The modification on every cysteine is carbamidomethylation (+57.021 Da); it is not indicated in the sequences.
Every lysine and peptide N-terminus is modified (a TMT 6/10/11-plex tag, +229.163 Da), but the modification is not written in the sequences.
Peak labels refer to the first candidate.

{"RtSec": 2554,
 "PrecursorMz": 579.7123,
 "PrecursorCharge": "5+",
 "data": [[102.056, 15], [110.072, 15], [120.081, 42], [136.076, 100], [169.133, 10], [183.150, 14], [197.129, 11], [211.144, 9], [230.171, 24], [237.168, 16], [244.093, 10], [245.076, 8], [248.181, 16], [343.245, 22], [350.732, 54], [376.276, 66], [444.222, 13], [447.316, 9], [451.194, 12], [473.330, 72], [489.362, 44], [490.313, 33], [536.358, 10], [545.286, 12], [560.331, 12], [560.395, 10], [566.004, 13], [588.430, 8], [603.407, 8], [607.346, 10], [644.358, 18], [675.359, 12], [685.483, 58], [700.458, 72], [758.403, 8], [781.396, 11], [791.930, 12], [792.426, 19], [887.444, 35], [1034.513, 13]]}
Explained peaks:
376.28: y1 +K
473.33: y2 +P
237.17: y2^2
102.06: immonium E
120.08: immonium F
230.17: whole tag
Interpretation: KVTFQGVGDEDDEDEISVPK
P(correct): 60%
Also possible: something unlisted (40%)

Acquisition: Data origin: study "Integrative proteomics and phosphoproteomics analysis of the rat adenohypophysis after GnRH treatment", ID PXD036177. The specimen is from Rattus norvegicus. Sample details: material: adenohypophysis; multiplexed conditions: negative control and GnRH (gonadorelin) treated. The protease here was trypsin. MS instrument: Q Exactive HF | fragmentation: HCD.